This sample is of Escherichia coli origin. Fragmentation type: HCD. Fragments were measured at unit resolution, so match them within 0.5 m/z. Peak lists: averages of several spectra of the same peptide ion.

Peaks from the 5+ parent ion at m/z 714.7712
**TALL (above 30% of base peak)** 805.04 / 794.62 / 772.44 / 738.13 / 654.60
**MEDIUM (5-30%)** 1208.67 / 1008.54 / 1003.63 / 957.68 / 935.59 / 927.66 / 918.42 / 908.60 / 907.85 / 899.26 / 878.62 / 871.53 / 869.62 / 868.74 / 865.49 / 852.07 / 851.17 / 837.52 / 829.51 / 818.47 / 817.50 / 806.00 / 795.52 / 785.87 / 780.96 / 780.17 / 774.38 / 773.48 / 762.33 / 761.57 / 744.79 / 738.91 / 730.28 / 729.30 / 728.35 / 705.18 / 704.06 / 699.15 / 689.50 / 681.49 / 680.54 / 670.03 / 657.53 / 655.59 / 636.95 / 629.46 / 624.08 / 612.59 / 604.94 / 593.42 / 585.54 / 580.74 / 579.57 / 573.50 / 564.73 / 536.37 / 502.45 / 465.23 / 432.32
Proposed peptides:
* LPLGNATQVQHLSDLLNM[Oxidation]SDVVSLHVPENPSTK (firm)
PTMs: oxidation on M18 | Molecular formula: C154H253N43O52S | Calculated mass: 3568.8195 Da | Backbone bonds with an ion: 13 of 32 | Protein match: D-3-phosphoglycerate dehydrogenase (serA, P0A9T0)
Fragment annotation: y4 (432.32); y11²⁺ (604.94); b12²⁺ (636.95); y12²⁺ (654.60); y6-H2O (657.53); b13²⁺ (680.54); y13²⁺ (704.06); b14²⁺ or y20³⁺ (738.13); y14²⁺ (761.57); y7 (772.44); y7 isotope (773.48); b15²⁺ (794.62); b16²⁺ (851.17); y8 (871.53); y16²⁺ (878.62); b17-H2O²⁺ (899.26); y17²⁺ (935.59); y9 (1008.54); y11 (1208.67)